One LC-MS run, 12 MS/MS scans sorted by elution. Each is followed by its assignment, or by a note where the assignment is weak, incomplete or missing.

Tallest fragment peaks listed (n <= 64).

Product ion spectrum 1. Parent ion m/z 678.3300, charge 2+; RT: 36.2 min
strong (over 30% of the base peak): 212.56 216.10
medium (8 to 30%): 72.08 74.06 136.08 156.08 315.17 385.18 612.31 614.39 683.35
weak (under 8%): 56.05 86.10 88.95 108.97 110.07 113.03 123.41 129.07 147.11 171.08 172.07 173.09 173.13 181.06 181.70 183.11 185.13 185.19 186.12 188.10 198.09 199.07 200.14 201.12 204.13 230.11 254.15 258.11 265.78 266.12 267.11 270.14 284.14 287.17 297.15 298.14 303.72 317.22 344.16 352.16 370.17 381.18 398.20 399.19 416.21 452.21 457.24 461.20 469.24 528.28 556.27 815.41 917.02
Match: TNVTAGEAGGITQH
Confidence: 99%
Other contenders: none found
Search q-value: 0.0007
Order not fixed by the main ion series: T1-N2, A5-E7, G9-I11
Fragment ions:
| m/z | ion |
|---|---|
| 156.08 | y1 |
| 284.14 | y2 |
| 385.18 | y3 |
| 612.31 | y6 |
| 683.35 | y7 |
| 216.10 | b2 |
| 315.17 | b3 |
| 416.21 | b4 |
| 266.12 | y2-H2O |
| 267.11 | y2-NH3 |
| 198.09 | b2-H2O |
| 199.07 | b2-NH3 |
| 297.15 | b3-H2O |
| 298.14 | b3-NH3 |
| 398.20 | b4-H2O |
| 399.19 | b4-NH3 |
| 469.24 | b5-H2O |
| 74.06 | a1 |
| 188.10 | a2 |
| 287.17 | a3 |
| 129.07 | int(AG) |
| 173.09 | int(TA) |
| 173.13 | int(VT-CO) |
| 183.11 | int(VT-H2O) |
| 201.12 | int(VT) |
| 230.11 | int(TQ) |
| 258.11 | int(AGE) |
| 72.08 | immonium V |
| 86.10 | immonium L/I |
| 110.07 | immonium H |

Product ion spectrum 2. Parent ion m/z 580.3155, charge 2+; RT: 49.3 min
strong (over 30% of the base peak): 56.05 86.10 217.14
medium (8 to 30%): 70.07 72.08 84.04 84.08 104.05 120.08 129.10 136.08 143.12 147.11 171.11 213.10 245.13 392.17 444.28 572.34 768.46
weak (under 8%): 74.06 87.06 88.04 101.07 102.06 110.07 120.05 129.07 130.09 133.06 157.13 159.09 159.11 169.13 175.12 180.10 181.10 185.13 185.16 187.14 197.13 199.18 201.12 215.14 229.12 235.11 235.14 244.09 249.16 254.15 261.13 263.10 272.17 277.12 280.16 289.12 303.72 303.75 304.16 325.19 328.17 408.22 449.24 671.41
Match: MIM[Oxidation]PVGAPSIK
Confidence: 90%
Other contenders: M[Oxidation]IMPVGAPSIK, 5%
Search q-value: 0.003
Order not fixed by the main ion series: M1-I2, G6-A7, P8-I10
Fragment ions for the leading candidate:
| m/z | ion |
|---|---|
| 147.11 | y1 |
| 444.28 | y4 |
| 572.34 | y6 |
| 671.41 | y7 |
| 768.46 | y8 |
| 245.13 | b2 |
| 392.17 | b3 |
| 129.10 | y1-H2O |
| 130.09 | y1-NH3 |
| 249.16 | y5-H2O^2 |
| 449.24 | y9-H2O^2 |
| 328.17 | b3-CH4SO |
| 217.14 | a2 |
| 101.07 | int(GA-CO) |
| 129.07 | int(GA) |
| 169.13 | int(PV-CO) |
| 197.13 | int(PV) |
| 201.12 | int(SI) |
| 254.15 | int(PVG) |
| 261.13 | int(IM[Oxidation]) |
| 325.19 | int(PVGA) |
| 70.07 | immonium P |
| 72.08 | immonium V |
| 84.08 | immonium K-NH3 |
| 86.10 | immonium L/I |
| 104.05 | immonium M |

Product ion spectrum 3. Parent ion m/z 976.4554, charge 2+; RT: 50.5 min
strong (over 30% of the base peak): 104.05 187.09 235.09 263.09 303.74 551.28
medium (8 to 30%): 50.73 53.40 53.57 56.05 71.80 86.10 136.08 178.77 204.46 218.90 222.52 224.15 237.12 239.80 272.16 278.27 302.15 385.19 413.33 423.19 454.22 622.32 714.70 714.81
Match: MMLGTYTSGTGTGAAPSGYK with an M+1 precursor
Confidence: 60%
Other contenders: other, 40%
Fragment ions:
| m/z | ion |
|---|---|
| 454.22 | y4 |
| 551.28 | y5 |
| 622.32 | y6 |
| 263.09 | b2 |
| 235.09 | a2 |
| 272.16 | int(LGT) |
| 302.15 | int(MLG) |
| 86.10 | immonium L/I |
| 104.05 | immonium M |
| 136.08 | immonium Y |

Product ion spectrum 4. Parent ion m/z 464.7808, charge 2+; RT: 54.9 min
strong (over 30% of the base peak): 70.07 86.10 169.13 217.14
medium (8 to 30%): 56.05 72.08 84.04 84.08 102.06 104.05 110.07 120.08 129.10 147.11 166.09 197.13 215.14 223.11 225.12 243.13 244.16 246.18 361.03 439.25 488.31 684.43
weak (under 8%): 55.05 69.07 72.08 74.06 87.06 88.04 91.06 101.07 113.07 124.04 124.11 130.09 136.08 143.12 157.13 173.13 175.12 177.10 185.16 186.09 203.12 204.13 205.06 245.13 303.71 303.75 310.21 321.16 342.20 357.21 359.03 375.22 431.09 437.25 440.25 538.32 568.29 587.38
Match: IMPVLEVK
Confidence: 95%
Other contenders: none found
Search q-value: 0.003
Order not fixed by the main ion series: I1-M2
Fragment ions:
| m/z | ion |
|---|---|
| 147.11 | y1 |
| 246.18 | y2 |
| 375.22 | y3 |
| 488.31 | y4 |
| 587.38 | y5 |
| 684.43 | y6 |
| 245.13 | b2 |
| 129.10 | y1-H2O |
| 130.09 | y1-NH3 |
| 357.21 | y3-H2O |
| 217.14 | a2 |
| 169.13 | int(PV-CO) |
| 197.13 | int(PV) |
| 215.14 | int(LE-CO) |
| 225.12 | int(LE-H2O) |
| 243.13 | int(LE) |
| 310.21 | int(PVL) |
| 342.20 | int(VLE) |
| 439.25 | int(PVLE) |
| 538.32 | int(PVLEV) |
| 70.07 | immonium P |
| 72.08 | immonium V |
| 84.04 | immonium E-H2O |
| 84.08 | immonium K-NH3 |
| 86.10 | immonium L/I |
| 102.06 | immonium E |
| 104.05 | immonium M |

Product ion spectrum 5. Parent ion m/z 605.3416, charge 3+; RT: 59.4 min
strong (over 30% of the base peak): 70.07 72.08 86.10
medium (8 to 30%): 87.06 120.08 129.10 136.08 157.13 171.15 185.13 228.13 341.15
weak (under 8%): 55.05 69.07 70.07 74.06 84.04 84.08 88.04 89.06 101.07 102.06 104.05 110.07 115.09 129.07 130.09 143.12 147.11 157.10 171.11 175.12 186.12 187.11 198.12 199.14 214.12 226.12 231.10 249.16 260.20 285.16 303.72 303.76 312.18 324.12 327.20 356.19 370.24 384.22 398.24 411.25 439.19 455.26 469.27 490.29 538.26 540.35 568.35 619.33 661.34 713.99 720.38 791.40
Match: LAGGVAVINVGAATETELK with an M+1 precursor
Confidence: 95%
Other contenders: none found
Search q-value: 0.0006
Order not fixed by the main ion series: L1-A2, G3-V5, I8-A13, T16-E17
Fragment ions:
| m/z | ion |
|---|---|
| 147.11 | y1 |
| 74.06 | y1^2 |
| 260.20 | y2 |
| 490.29 | y4 |
| 619.33 | y5 |
| 720.38 | y6 |
| 185.13 | b2 |
| 398.24 | b5 |
| 469.27 | b6 |
| 568.35 | b7 |
| 129.10 | y1-H2O |
| 130.09 | y1-NH3 |
| 157.13 | a2 |
| 370.24 | a5 |
| 540.35 | a7 |
| 101.07 | int(AG-CO) |
| 129.07 | int(AG) |
| 143.12 | int(VA-CO) |
| 157.10 | int(GV) |
| 171.11 | int(VA) |
| 186.12 | int(NV-CO) |
| 214.12 | int(NV) |
| 228.13 | int(IN) |
| 231.10 | int(TE) |
| 285.16 | int(AGGV) |
| 327.20 | int(VIN) |
| 384.22 | int(INVG) |
| 72.08 | immonium V |
| 84.04 | immonium E-H2O |
| 84.08 | immonium K-NH3 |
| 86.10 | immonium L/I |
| 87.06 | immonium N |
| 102.06 | immonium E |

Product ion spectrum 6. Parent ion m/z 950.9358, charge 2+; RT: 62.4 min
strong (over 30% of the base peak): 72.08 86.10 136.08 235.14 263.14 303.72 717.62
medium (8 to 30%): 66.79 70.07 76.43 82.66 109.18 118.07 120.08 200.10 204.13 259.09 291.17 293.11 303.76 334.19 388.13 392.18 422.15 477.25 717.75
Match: VYEEEVGLFNEDWSGK
Confidence: 75%
Other contenders: other, 25%
Fragment ions:
| m/z | ion |
|---|---|
| 204.13 | y2 |
| 291.17 | y3 |
| 477.25 | y4 |
| 263.14 | b2 |
| 392.18 | b3 |
| 235.14 | a2 |
| 259.09 | int(EE) |
| 293.11 | int(YE) |
| 388.13 | int(EEE) |
| 422.15 | int(YEE) |
| 72.08 | immonium V |
| 86.10 | immonium L/I |
| 120.08 | immonium F |
| 136.08 | immonium Y |

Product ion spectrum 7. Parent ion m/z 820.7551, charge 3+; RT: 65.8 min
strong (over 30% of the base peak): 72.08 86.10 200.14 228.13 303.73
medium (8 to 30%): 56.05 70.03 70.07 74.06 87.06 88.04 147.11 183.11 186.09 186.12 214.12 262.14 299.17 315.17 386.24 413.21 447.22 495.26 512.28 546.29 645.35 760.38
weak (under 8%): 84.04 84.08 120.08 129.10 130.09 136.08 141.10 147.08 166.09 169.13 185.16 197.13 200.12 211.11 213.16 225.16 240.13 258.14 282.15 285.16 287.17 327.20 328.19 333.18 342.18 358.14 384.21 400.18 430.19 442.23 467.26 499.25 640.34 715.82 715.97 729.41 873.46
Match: NLANVQVM[Oxidation]TTN[Deamidated]GINVLDVVNADK with an M+1 precursor
Confidence: 75%
Other contenders: NLANVQVM[Oxidation]TTNGIN[Deamidated]VLDVVNADK with an M+1 precursor, 15%
Fragment ions for the leading candidate:
| m/z | ion |
|---|---|
| 147.11 | y1 |
| 74.06 | y1^2 |
| 262.14 | y2 |
| 333.18 | y3 |
| 447.22 | y4 |
| 546.29 | y5 |
| 645.35 | y6 |
| 760.38 | y7 |
| 873.46 | y8 |
| 228.13 | b2 |
| 299.17 | b3 |
| 413.21 | b4 |
| 512.28 | b5 |
| 640.34 | b6 |
| 129.10 | y1-H2O |
| 130.09 | y1-NH3 |
| 315.17 | y3-H2O |
| 430.19 | y4-NH3 |
| 211.11 | b2-NH3 |
| 282.15 | b3-NH3 |
| 495.26 | b5-NH3 |
| 87.06 | a1 |
| 200.14 | a2 |
| 185.16 | int(VL-CO) |
| 186.09 | int(AN) |
| 186.12 | int(NV-CO) |
| 213.16 | int(VL) |
| 214.12 | int(NV) |
| 285.16 | int(ANV) |
| 327.20 | int(VQV) |
| 328.19 | int(VLD) |
| 342.18 | int(NVQ) |
| 400.18 | int(N[Deamidated]GIN) |
| 72.08 | immonium V |
| 84.04 | immonium Q-NH3 |
| 84.08 | immonium K-NH3 |
| 86.10 | immonium L/I |
| 88.04 | immonium D |

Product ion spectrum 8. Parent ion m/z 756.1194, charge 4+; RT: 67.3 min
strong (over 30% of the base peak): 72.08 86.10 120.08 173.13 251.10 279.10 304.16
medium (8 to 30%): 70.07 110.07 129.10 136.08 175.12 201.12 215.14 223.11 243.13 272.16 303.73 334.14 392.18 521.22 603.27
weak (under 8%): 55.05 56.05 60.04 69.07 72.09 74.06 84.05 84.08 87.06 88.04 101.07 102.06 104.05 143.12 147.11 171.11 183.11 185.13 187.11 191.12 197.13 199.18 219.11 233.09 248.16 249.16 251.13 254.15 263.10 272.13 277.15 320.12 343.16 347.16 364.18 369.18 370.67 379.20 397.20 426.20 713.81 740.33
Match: DYIEIATTRPETMFGDVAVAVHPSDER with an M+2 precursor
Confidence: 90%
Other contenders: none found
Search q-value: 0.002
Order not fixed by the main ion series: D1-Y2, I5-V21, P23-D25
Fragment ions:
| m/z | ion |
|---|---|
| 175.12 | y1 |
| 304.16 | y2 |
| 603.27 | y5 |
| 740.33 | y6 |
| 370.67 | y6^2 |
| 279.10 | b2 |
| 392.18 | b3 |
| 521.22 | b4 |
| 88.04 | a1 |
| 251.10 | a2 |
| 364.18 | a3 |
| 143.12 | int(VA-CO) |
| 171.11 | int(VA) |
| 185.13 | int(IA) |
| 215.14 | int(IE-CO) |
| 243.13 | int(IE) |
| 249.16 | int(YI-CO) |
| 272.13 | int(GDV) |
| 277.15 | int(YI) |
| 320.12 | int(FGD) |
| 343.16 | int(GDVA) |
| 60.04 | immonium S |
| 70.07 | immonium P |
| 72.08 | immonium V |
| 74.06 | immonium T |
| 84.05 | immonium E-H2O |
| 86.10 | immonium L/I |
| 102.06 | immonium E |
| 104.05 | immonium M |
| 110.07 | immonium H |
| 120.08 | immonium F |
| 136.08 | immonium Y |

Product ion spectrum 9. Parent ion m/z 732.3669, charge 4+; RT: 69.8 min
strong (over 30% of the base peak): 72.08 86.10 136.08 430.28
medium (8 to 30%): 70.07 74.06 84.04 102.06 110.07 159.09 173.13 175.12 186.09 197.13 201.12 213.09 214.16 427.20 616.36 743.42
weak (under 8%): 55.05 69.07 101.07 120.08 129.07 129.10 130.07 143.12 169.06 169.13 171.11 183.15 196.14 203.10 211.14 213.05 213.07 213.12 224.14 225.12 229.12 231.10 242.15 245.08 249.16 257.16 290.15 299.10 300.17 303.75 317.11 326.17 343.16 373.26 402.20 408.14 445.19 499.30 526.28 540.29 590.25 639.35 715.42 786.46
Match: IAGHFPAEDTYIDGSGIGDIGSIVLHDR with an M+1 precursor
Confidence: 75%
Other contenders: other, 25%
Fragment ions:
| m/z | ion |
|---|---|
| 175.12 | y1 |
| 290.15 | y2 |
| 427.20 | y3 |
| 540.29 | y4 |
| 639.35 | y5 |
| 242.15 | b3 |
| 526.28 | b5 |
| 224.14 | b3-H2O |
| 214.16 | a3 |
| 101.07 | int(AG-CO) |
| 129.07 | int(AG) |
| 143.12 | int(GI-CO) |
| 171.11 | int(GI) |
| 173.13 | int(SI-CO) |
| 201.12 | int(SI) |
| 229.12 | int(ID) |
| 245.08 | int(ED) |
| 317.11 | int(DGSG) |
| 343.16 | int(GIGD) |
| 70.07 | immonium P |
| 72.08 | immonium V |
| 74.06 | immonium T |
| 84.04 | immonium E-H2O |
| 86.10 | immonium L/I |
| 102.06 | immonium E |
| 110.07 | immonium H |
| 120.08 | immonium F |
| 136.08 | immonium Y |

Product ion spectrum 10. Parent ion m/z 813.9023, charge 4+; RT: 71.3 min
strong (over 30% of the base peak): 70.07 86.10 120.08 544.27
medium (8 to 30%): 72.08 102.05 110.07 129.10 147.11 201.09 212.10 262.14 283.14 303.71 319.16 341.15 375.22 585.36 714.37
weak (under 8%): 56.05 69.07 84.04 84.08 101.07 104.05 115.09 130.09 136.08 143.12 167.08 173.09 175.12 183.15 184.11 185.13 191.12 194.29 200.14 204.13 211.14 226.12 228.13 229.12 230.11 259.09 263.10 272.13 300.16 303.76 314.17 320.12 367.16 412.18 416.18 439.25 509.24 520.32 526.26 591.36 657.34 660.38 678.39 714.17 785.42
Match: LGIHVASPVFDGASDDEIEEALAEAGLPQDGK with an M+2 precursor
Confidence: 90%
Other contenders: none found
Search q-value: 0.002
Order not fixed by the main ion series: L1-V5, P8-E24, P28-Q29
Fragment ions:
| m/z | ion |
|---|---|
| 147.11 | y1 |
| 204.13 | y2 |
| 319.16 | y3 |
| 544.27 | y5 |
| 657.34 | y6 |
| 714.37 | y7 |
| 785.42 | y8 |
| 520.32 | b5 |
| 591.36 | b6 |
| 678.39 | b7 |
| 129.10 | y1-H2O |
| 130.09 | y1-NH3 |
| 526.26 | y5-H2O |
| 660.38 | b7-H2O |
| 143.12 | a2 |
| 173.09 | int(EA-CO) |
| 183.15 | int(LP-CO) |
| 185.13 | int(AL) |
| 201.09 | int(EA) |
| 211.14 | int(LP) |
| 226.12 | int(PQ) |
| 259.09 | int(EE) |
| 263.10 | int(FD) |
| 272.13 | int(AEA) |
| 314.17 | int(EAL) |
| 320.12 | int(FDG) |
| 341.15 | int(PQD) |
| 70.07 | immonium P |
| 72.08 | immonium V |
| 84.04 | immonium E-H2O |
| 84.08 | immonium K-NH3 |
| 86.10 | immonium L/I |
| 101.07 | immonium Q |
| 102.05 | immonium E |
| 110.07 | immonium H |
| 120.08 | immonium F |

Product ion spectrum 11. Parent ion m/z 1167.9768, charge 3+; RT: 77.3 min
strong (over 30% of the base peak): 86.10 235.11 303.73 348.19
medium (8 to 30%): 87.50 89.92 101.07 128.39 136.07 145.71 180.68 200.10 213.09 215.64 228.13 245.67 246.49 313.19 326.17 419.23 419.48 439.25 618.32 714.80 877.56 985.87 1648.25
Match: AYIAQALVQEPDLLILDEPTAALDANHALALVK with an M+2 precursor
Confidence: 60%
Other contenders: other, 40%
Fragment ions:
| m/z | ion |
|---|---|
| 235.11 | b2 |
| 348.19 | b3 |
| 419.23 | b4 |
| 618.32 | b6 |
| 313.19 | int(IAQ) |
| 326.17 | int(PDL) |
| 439.25 | int(PDLL) |
| 86.10 | immonium L/I |
| 101.07 | immonium Q |
| 136.07 | immonium Y |

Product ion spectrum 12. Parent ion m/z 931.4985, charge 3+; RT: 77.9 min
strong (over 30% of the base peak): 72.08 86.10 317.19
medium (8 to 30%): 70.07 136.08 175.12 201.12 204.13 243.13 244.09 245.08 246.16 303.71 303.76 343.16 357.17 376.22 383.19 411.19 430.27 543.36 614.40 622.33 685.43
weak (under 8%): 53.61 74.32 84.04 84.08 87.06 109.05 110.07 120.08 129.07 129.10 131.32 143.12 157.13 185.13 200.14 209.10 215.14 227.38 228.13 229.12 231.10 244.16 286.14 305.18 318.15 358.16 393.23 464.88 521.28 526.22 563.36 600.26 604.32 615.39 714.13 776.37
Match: AIAHQTPGYVGADLENLLNEAALLAAR with an M+1 precursor
Confidence: 90%
Other contenders: none found
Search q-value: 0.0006
Order not fixed by the main ion series: A1-I2, A3-H4, P7-E20
Fragment ions:
| m/z | ion |
|---|---|
| 175.12 | y1 |
| 246.16 | y2 |
| 317.19 | y3 |
| 430.27 | y4 |
| 543.36 | y5 |
| 614.40 | y6 |
| 685.43 | y7 |
| 185.13 | b2 |
| 393.23 | b4 |
| 521.28 | b5 |
| 622.33 | b6 |
| 604.32 | b6-H2O |
| 157.13 | a2 |
| 129.07 | int(GA) |
| 200.14 | int(NL-CO) |
| 201.12 | int(DL-CO) |
| 209.10 | int(AH) |
| 215.14 | int(LE-CO) |
| 228.13 | int(NL) |
| 229.12 | int(DL) |
| 243.13 | int(LE) |
| 244.09 | int(EN) |
| 318.15 | int(PGY) |
| 343.16 | int(VGAD) |
| 357.17 | int(LEN) |
| 358.16 | int(DLE) |
| 70.07 | immonium P |
| 72.08 | immonium V |
| 84.04 | immonium E-H2O |
| 86.10 | immonium L/I |
| 87.06 | immonium N |
| 110.07 | immonium H |
| 136.08 | immonium Y |

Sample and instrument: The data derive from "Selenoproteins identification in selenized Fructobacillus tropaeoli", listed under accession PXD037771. Material from Fructobacillus tropaeoli was analysed. The sample: strain: CRL 2034; material: cell-free extract; medium: MRSf; time: 24 h growth; extract: size-exclusion chromatography selenium peak fraction, trypsin digest. Digestion was done with trypsin. The peptide ions were fragmented by HCD; the mass spectrometer was Q Exactive HF.